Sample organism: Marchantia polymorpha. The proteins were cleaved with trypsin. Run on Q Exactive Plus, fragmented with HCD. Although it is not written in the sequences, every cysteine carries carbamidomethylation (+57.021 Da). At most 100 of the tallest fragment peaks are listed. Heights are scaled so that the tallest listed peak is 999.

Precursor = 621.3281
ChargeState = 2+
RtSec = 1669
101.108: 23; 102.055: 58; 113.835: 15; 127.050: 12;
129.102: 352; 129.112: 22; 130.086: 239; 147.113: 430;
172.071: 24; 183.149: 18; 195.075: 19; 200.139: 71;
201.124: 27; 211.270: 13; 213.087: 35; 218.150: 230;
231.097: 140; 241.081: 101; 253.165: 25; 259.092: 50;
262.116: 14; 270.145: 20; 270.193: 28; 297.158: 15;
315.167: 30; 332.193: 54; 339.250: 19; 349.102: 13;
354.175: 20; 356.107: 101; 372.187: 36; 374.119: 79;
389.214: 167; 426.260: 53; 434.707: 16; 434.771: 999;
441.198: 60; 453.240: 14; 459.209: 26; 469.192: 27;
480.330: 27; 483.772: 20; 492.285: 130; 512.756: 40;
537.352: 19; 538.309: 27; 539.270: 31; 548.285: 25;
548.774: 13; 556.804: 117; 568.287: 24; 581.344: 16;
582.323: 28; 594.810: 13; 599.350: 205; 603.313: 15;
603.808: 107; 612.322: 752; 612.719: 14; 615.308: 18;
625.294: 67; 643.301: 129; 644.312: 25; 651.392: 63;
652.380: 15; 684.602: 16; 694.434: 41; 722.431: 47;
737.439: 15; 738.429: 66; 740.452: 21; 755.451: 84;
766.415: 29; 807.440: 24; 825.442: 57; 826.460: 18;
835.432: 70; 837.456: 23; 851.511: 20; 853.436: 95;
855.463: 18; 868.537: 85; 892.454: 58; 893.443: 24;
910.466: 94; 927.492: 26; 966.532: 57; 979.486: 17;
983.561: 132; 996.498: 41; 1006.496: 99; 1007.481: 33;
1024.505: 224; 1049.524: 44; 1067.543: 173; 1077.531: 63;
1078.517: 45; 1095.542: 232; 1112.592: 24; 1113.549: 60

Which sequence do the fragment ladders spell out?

Charge 2+ and m/z 621.3281 put the neutral mass of the precursor at 1240.642 Da.

y series, reading in from the C-terminus, initial value water plus a proton (19.018):
y1 147.113: +128.095 = K
y2 218.150: +71.037 = A
y3 332.193: +114.043 = N
y4 389.214: +57.021 = G
y6 599.350: +210.136 = a gap that could be L/I + P
y7 755.451: +156.101 = R
y8 868.537: +113.086 = L/I
y9 983.561: +115.024 = D
Step from the last y ion to MH+: 258.09 = a mass that would fit E + E

With a proton (1.007) as the starting point, the b ladder from the N-terminus reads:
b2 259.092: +258.085 = a mass that would fit E + E
b3 374.119: +115.027 = D
b5 643.301: +269.182 = a gap that could be L/I + R
b7 853.436: +210.135 = a gap that could be L/I + P
b8 910.466: +57.030 = G
b9 1024.505: +114.039 = N
b10 1095.542: +71.037 = A
Difference between MH+ less water and the last b ion: 128.10 = K

Partial sequence: <258.085>DLR<210.135>GNAK. Leu and Ile weigh the same, so both are written L.

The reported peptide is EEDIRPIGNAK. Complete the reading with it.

Gap 258.085 -> EE (258.085)
Gap 210.135 -> PI (210.137)
Peptide mass: 1240.641 Da (calculated).

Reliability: confident
Peak identities:
* 147.113 = y1
* 218.150 = y2
* 332.193 = y3
* 389.214 = y4
* 599.350 = y6
* 755.451 = y7
* 868.537 = y8
* 434.771 = y8(2+)
* 983.561 = y9
* 492.285 = y9(2+)
* 556.804 = y10(2+)
* 259.092 = b2
* 374.119 = b3
* 643.301 = b5
* 853.436 = b7
* 910.466 = b8
* 1024.505 = b9
* 512.756 = b9(2+)
* 1095.542 = b10
* 129.102 = y1-H2O
* 130.086 = y1-NH3
* 200.139 = y2-H2O
* 201.124 = y2-NH3
* 315.167 = y3-NH3
* 372.187 = y4-NH3
* 582.323 = y6-NH3
* 738.429 = y7-NH3
* 851.511 = y8-NH3
* 426.260 = y8-NH3(2+)
* 966.532 = y9-NH3
* 483.772 = y9-NH3(2+)
* 241.081 = b2-H2O
* 356.107 = b3-H2O
* 469.192 = b4-H2O
* 625.294 = b5-H2O
* 835.432 = b7-H2O
* 892.454 = b8-H2O
* 893.443 = b8-NH3
* 1006.496 = b9-H2O
* 1007.481 = b9-NH3
* 1077.531 = b10-H2O
* 1078.517 = b10-NH3
* 539.270 = b10-H2O(2+)
* 102.055 = a1
* 231.097 = a2
* 615.308 = a5
* 825.442 = a7
* 1067.543 = a10
* 612.322 = precursor-H2O(2+)
* 172.071 = internal GN
* 270.193 = internal IR
* 480.330 = internal IRPI
* 101.108 = imm. K
* 129.112 = imm. R